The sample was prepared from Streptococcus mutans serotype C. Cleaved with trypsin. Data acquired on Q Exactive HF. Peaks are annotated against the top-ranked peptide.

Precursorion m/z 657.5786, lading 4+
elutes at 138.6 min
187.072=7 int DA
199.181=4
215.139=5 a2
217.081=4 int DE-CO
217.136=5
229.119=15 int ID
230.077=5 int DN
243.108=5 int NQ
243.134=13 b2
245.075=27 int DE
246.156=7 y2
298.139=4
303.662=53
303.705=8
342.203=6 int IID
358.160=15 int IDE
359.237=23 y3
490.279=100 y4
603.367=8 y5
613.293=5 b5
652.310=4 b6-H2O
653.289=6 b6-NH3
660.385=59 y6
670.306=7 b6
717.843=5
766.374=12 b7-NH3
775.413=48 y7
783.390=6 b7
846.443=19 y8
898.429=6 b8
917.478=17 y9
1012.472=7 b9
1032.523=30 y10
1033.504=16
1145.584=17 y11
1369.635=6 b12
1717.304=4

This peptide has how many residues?
It has 24 residues.

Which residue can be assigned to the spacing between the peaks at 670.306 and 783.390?
Gap 113.084: leucine or isoleucine (L/I), residue mass 113.084.

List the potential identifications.
IENQQGIDNIDEIIDAADGIMIAR
Confidence: secure, 99%

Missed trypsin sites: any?
Count: 0.